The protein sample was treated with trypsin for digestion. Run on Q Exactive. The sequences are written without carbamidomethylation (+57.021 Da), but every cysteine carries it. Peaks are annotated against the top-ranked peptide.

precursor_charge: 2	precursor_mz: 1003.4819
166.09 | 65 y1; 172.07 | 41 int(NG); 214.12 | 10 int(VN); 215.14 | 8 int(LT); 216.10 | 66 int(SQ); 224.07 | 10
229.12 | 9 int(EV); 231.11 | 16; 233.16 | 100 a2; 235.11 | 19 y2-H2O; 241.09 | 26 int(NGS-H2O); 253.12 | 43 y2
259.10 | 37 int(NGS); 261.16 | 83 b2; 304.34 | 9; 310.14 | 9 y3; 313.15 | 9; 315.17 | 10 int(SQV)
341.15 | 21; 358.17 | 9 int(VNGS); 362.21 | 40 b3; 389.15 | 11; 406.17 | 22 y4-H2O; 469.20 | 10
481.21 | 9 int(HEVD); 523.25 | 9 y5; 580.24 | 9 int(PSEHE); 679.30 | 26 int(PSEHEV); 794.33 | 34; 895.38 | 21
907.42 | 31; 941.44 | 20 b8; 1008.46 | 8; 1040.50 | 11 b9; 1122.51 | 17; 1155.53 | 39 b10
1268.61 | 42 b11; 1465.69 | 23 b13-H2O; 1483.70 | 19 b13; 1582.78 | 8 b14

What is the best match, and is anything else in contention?
* FLTPSEHEVDISQVNGSF, probability 0.99

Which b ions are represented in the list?
b2, b3, b8, b9, b10, b11, b13 and b14.